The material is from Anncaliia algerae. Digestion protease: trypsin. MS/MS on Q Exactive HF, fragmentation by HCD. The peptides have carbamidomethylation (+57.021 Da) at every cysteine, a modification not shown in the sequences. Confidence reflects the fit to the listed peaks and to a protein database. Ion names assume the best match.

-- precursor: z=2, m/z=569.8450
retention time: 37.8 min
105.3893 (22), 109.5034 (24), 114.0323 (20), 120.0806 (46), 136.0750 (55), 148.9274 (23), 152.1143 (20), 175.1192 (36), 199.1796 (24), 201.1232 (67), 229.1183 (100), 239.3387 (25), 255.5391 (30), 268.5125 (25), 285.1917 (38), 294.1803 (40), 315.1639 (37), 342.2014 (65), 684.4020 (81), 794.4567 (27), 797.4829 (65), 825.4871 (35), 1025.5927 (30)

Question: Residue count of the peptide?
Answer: Residue count: 10.

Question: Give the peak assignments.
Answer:
m/z 175.1192: y1
m/z 201.1232: a2
m/z 229.1183: b2
m/z 285.1917: y5 2+
m/z 342.2014: b3
m/z 684.4020: y6
m/z 797.4829: y7
m/z 1025.5927: y9

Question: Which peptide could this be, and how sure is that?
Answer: {"IDILDPALLR": 0.99}

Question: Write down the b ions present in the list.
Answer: b2 and b3.

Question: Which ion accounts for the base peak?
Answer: m/z 229.1183 is identified as b2, representing the first 2 residues (ID), charge 1+.

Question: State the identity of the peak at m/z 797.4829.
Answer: The ion at m/z 797.4829 is y7, corresponding to the last 7 residues (LDPALLR), charge 1+.